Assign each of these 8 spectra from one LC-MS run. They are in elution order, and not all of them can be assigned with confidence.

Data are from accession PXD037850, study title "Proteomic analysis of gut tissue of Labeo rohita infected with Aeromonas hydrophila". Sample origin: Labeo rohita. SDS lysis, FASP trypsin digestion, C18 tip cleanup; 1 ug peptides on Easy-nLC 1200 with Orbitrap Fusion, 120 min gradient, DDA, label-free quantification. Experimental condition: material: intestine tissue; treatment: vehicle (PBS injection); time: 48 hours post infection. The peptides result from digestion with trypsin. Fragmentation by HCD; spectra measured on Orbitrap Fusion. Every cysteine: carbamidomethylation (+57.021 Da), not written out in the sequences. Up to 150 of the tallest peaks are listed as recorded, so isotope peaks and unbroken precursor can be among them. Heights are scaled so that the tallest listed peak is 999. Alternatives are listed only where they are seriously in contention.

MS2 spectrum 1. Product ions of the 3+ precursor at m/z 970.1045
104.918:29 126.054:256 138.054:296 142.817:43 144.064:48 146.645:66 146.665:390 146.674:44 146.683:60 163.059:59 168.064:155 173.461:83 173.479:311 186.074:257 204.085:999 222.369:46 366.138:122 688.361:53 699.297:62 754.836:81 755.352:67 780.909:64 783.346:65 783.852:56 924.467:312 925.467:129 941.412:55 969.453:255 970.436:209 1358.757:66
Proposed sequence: none found

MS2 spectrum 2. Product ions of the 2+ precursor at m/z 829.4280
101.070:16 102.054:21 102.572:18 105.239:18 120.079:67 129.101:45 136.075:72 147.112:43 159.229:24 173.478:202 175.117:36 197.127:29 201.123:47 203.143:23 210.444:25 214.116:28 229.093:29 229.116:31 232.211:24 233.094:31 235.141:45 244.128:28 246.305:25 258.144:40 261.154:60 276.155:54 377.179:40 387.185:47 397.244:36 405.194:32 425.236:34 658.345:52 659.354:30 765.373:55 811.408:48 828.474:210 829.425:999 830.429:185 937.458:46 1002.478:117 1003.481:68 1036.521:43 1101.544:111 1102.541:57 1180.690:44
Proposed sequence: unassigned

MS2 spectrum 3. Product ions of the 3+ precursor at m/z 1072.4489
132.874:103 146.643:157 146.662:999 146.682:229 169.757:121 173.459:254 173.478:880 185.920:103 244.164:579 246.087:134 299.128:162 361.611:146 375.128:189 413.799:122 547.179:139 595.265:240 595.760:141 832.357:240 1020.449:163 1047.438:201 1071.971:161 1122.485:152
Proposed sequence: NMEYEPGTTVPVAQCQECTCTWDVDPK 60%
Fragment ions: 244.164 y2, 1047.438 y17^2+, 375.128 b3, 1020.449 y8, 1122.485 b10, 246.087 b2

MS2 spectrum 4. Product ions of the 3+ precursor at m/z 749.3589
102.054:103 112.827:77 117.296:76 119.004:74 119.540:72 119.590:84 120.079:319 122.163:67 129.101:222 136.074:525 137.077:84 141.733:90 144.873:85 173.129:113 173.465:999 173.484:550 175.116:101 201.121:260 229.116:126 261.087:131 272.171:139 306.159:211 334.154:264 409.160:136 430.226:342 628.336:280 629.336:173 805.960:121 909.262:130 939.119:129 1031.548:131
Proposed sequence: no confident match

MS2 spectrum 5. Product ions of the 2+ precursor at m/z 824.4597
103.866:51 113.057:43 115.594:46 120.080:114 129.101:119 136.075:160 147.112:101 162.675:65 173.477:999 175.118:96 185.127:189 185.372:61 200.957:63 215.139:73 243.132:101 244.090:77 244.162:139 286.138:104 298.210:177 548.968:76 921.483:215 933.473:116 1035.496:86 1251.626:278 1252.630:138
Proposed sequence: LALVGSWGTTGLTFPK 90%
Precursor error: +1.0 ppm
Order not shown by the fragments: L1-A2, G5-F14
Fragment ions: 1251.626 y12, 185.127 b2, 298.210 b3, 244.162 y2, 1252.630 y12 M+1, 129.101 y1-H2O, 120.080 F immonium, 147.112 y1

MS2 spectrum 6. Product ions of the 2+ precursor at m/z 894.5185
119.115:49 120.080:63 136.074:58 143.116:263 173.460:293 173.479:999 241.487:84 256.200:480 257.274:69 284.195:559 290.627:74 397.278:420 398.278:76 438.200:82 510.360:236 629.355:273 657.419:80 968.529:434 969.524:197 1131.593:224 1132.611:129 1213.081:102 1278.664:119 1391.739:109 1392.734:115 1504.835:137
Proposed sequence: AVLLIGEQGTAKTVM(ox)IK 60%
Fragment ions: 284.195 b3, 256.200 a3, 397.278 b4, 143.116 a2, 510.360 b5, 1504.835 y14, 1278.664 y12, 1392.734 y13 M+1, 1391.739 y13, 398.278 b4 M+1

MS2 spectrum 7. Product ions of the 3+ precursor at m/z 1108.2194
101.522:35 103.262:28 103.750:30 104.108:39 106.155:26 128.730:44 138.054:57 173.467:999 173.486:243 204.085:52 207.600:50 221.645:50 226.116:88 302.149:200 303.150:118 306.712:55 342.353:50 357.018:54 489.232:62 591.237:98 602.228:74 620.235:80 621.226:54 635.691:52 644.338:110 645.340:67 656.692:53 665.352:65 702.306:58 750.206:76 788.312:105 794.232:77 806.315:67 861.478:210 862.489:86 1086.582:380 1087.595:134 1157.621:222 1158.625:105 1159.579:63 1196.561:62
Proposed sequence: DAFQEVFGLAMVTGEAGQSNIAPQPVGYAAGVK 60%
Fragment ions: 1086.582 y11, 1157.621 y12, 861.478 y9, 302.149 internal AMV, 1158.625 y12 M+1, 591.237 b5, 665.352 y7

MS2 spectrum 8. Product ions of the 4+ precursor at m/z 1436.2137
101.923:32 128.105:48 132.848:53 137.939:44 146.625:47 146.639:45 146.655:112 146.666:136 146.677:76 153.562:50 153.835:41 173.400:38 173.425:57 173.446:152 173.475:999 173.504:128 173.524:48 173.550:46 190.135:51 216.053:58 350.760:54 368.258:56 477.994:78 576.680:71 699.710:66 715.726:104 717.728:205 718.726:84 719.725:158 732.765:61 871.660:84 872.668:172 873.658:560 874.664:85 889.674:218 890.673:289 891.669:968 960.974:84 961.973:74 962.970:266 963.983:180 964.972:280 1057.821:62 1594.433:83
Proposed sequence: unidentified